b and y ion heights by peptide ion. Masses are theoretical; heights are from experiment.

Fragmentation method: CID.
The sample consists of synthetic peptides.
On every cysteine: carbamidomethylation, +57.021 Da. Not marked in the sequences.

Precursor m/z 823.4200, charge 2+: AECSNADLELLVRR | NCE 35
331.220 10 y2
361.118 50 b3
430.288 30 y3
448.150 30 b4
449.795 450 y7^2
507.309 30 y8^2
542.827 50 y9^2
543.373 50 y4
562.193 30 b5
599.849 50 y10^2
633.230 70 b6
643.365 120 y11^2
656.457 230 y5
723.380 999 y12^2
748.257 240 b7
785.499 50 y6
787.901 30 y13^2
861.341 30 b8
898.583 949 y7
990.383 40 b9
1013.610 40 y8
1084.647 30 y9
1103.467 30 b10
1198.690 20 y10
1216.551 20 b11
1285.722 10 y11
1315.620 10 b12
1471.721 220 b13

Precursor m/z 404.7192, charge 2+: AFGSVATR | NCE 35
175.119 20 y1
219.113 330 b2
276.167 100 y2
347.204 240 y3
363.166 80 b4
369.201 60 y7^2
446.272 130 y4
462.235 110 b5
533.272 150 b6
590.326 999 y6

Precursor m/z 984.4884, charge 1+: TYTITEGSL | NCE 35
366.166 20 b3
479.250 30 b4
506.246 220 y5
580.298 50 b5
619.330 60 y6
709.340 190 b6
720.377 180 y7
766.362 140 b7
853.394 999 b8

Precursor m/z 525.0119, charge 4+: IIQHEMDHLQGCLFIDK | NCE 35
227.175 80 b2
261.650 70 y4^2
262.140 170 y2
318.192 40 y5^2
375.224 280 y3
376.692 90 b6^2
398.207 20 y6^2
415.873 50 b10^3
434.880 20 b11^3
488.224 70 b12^3
490.747 10 y8^2
492.293 10 b4
502.735 50 b8^2
547.289 40 y9^2
559.277 20 b9^2
574.941 10 b14^3
581.604 60 y14^3
612.636 20 b15^3
623.306 60 b10^2
624.291 999 y15^3
635.376 160 y5
650.978 20 b16^3
651.817 120 b11^2
661.985 989 y16^3
673.332 20 y11^2
731.832 839 b12^2
738.852 30 y12^2
788.374 509 b13^2
803.374 40 y13^2
852.428 40 y7
861.908 80 b14^2
871.903 40 y14^2

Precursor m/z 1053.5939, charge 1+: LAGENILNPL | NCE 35
485.235 74 b5
569.366 11 y5
598.320 147 b6
683.409 63 y6
711.404 210 b7
825.446 999 b8
922.499 105 b9
940.510 11 y9

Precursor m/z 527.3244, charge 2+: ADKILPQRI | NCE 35
288.203 20 y2
315.166 110 b3
416.262 10 y3
428.250 490 b4
434.292 480 y7^2
461.777 150 b8^2
491.806 60 y8^2
513.314 999 y4
541.334 340 b5
626.398 849 y5
739.482 430 y6
766.446 10 b7

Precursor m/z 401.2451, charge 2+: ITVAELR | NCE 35
175.119 10 y1
215.139 390 b2
288.203 60 y2
294.179 60 y5^2
314.207 20 b3
344.703 20 y6^2
385.245 30 b4
417.246 70 y3
488.283 290 y4
514.287 10 b5
587.351 999 y5
688.399 110 y6

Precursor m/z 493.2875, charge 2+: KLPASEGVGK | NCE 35
204.134 10 y2
242.186 140 b2
360.224 20 y4
372.698 230 y8^2
429.240 110 y9^2
576.299 30 y6
647.336 30 y7
744.389 999 y8
782.441 20 b8
839.462 20 b9
857.473 220 y9

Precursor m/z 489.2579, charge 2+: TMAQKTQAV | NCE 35
189.123 70 y2
233.095 310 b2
273.666 30 y5^2
280.647 10 b5^2
304.133 80 b3
317.182 20 y3
331.171 20 b6^2
337.695 20 y6^2
373.214 130 y7^2
395.200 130 b7^2
418.230 30 y4
430.718 529 b8^2
432.191 100 b4
438.734 190 y8^2
546.325 140 y5
560.286 150 b5
661.334 30 b6
674.383 180 y6
745.420 999 y7
789.392 150 b7
860.429 60 b8

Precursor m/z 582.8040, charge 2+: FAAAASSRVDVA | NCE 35
189.123 20 y2
219.113 20 b2
290.150 30 b3
304.150 20 y3
361.187 40 b4
403.219 30 y4
431.233 20 b9^2
432.224 60 b5
473.751 40 y10^2
488.746 130 b10^2
509.270 10 y11^2
519.256 40 b6
538.280 999 b11^2
559.320 100 y5
646.352 50 y6
733.384 120 y7
762.389 90 b8
804.421 70 y8
861.458 130 b9
875.458 40 y9
946.495 50 y10
976.485 210 b10

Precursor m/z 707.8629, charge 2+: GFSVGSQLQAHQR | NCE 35
205.097 11 b2
292.129 74 b3
303.178 242 y2
391.198 21 b4
440.236 484 y3
440.741 42 y7^2
448.219 11 b5
484.257 95 y8^2
511.274 725 y4
512.768 368 y9^2
535.251 21 b6
562.302 431 y10^2
605.818 683 y11^2
620.807 42 b12^2
639.332 641 y5
663.310 53 b7
679.352 116 y12^2
752.416 547 y6
776.394 105 b8
880.475 284 y7
904.452 105 b9
967.507 358 y8
975.489 116 b10
1024.528 999 y9
1112.548 358 b11
1123.597 84 y10
1210.629 42 y11
1240.607 168 b12

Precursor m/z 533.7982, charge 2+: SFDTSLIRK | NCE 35
235.108 320 b2
303.214 210 y2
308.711 40 y5^2
350.135 370 b3
359.235 480 y6^2
416.298 959 y3
451.182 170 b4
460.745 50 b8^2
490.282 210 y8^2
529.382 60 y4
616.414 639 y5
651.298 50 b6
717.462 769 y6
764.383 20 b7
832.489 999 y7
920.484 200 b8

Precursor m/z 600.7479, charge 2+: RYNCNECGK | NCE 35
204.134 133 y2
320.172 67 b2
364.165 466 y3
384.144 44 y6^2
419.169 133 b6^2
434.215 155 b3
441.166 111 y7^2
493.208 67 y4
522.697 133 y8^2
527.695 89 b8^2
594.245 466 b4
708.288 289 b5
767.281 111 y6
837.331 999 b6
881.324 67 y7
997.361 488 b7
1044.387 67 y8
1054.383 289 b8